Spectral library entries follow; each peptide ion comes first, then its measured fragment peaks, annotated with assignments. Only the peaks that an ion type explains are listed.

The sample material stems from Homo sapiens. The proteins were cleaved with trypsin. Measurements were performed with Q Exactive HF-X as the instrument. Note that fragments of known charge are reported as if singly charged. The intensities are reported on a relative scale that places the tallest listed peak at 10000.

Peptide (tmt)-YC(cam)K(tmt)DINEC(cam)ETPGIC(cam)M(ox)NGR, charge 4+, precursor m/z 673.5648
102.055 [1586] (imm(E))
175.119 [3269] (y1)
230.170 [5690] (tag ion)
589.251 [2581] (y5-CH4SO)
653.248 [1952] (y5)
759.356 [1774] (y7-CH4SO)
856.408 [6127] (y8-CH4SO)
920.407 [7262] (y8)
1025.548 [10000] (b4)
1138.632 [4034] (b5)
1252.675 [6668] (b6)
1353.722 [2201] (a7)
1381.717 [5888] (b7)
1513.754 [2819] (a8)
1541.748 [3404] (b8)
1642.796 [2372] (a9)
1670.793 [3678] (b9)
Confidence: 99%

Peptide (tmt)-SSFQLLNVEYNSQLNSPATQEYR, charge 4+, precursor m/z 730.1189
101.071 [1806] (imm(Q))
120.081 [3326] (imm(F))
136.076 [2312] (imm(Y))
175.119 [2080] (y1)
214.118 [1216] (int(NV))
228.134 [1459] (int(LN))
230.170 [5003] (tag ion)
338.182 [1537] (y2)
551.303 [2421] (b3)
679.362 [10000] (b4)
696.330 [1333] (y5)
767.368 [1209] (y6)
792.446 [7305] (b5)
864.421 [6505] (y7)
905.530 [2118] (b6)
951.453 [1810] (y8)
1019.572 [1871] (b7)
1065.496 [2627] (y9)
1118.642 [1146] (b8)
1178.581 [1411] (y10)
Confidence: 99%